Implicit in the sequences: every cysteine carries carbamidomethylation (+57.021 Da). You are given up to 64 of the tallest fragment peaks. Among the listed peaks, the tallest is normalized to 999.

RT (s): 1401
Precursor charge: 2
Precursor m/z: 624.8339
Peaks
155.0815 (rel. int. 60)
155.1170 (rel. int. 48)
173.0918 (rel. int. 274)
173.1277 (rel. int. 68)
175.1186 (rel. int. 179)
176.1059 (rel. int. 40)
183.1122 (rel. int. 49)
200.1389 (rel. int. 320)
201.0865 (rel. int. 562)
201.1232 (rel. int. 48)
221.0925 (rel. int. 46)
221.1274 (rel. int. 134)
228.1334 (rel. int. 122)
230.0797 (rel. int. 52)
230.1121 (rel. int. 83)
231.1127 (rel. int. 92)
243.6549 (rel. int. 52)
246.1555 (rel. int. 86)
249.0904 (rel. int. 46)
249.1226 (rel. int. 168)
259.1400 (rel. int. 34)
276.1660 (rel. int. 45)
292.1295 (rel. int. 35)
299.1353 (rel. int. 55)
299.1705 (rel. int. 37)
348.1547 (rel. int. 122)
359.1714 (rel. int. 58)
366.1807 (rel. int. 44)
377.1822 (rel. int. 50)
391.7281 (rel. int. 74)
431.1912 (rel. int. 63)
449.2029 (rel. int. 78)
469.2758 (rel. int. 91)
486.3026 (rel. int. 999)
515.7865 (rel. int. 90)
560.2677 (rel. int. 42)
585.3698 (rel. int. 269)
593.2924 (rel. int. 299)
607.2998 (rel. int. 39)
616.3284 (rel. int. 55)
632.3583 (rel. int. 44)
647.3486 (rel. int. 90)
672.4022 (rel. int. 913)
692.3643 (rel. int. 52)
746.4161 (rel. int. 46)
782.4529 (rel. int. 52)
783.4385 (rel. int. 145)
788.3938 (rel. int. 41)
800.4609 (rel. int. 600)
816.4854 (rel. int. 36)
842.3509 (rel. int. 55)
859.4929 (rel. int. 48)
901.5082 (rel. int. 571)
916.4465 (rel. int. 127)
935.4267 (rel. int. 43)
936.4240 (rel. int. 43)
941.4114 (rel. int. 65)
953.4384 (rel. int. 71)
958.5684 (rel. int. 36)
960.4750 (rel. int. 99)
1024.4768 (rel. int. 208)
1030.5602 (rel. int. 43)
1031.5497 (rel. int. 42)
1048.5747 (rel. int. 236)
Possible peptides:
1. AEFTQSVPLTR (0.99)
Formula: C55H89N15O18
Intensity explained: 69%
Cleavages seen: 8 of 10
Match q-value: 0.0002
Neutral mass: 1247.653 Da
Order not shown by the fragments: A1-E2, P8-L9
Peaks accounted for: 173.0918 -> a2, 175.1186 -> y1, 201.0865 -> b2, 221.1274 -> internal-FT-28, 230.1121 -> internal-TQ, 231.1127 -> internal-FT-18, 249.1226 -> internal-FT, 259.1400 -> y2-17, 276.1660 -> y2, 348.1547 -> b3, 359.1714 -> internal-FTQ-18, 377.1822 -> internal-FTQ, 391.7281 -> y7-18^2, 431.1912 -> b4-18, 449.2029 -> b4, 469.2758 -> y4-17, 486.3026 -> y4, 515.7865 -> y9-18^2, 585.3698 -> y5, 672.4022 -> y6, 782.4529 -> y7-18, 783.4385 -> y7-17, 800.4609 -> y7, 901.5082 -> y8, 1030.5602 -> y9-18, 1031.5497 -> y9-17, 1048.5747 -> y9
Probably co-isolated: QYVLVGSAGTVR (2+, m/z 625.35): 292.1295 -> b2, 647.3486 -> y7, 746.4161 -> y8, 859.4929 -> y9, 958.5684 -> y10

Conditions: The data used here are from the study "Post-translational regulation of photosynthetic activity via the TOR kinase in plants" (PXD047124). Species: Nicotiana benthamiana. Conditions of this sample: material: leaf; treatment: biotin labelling; time: 2 h; extract: streptavidin enrichment of biotinylated proteins. Proteolysis was carried out with trypsin. MS instrument: Q Exactive | fragmentation: HCD.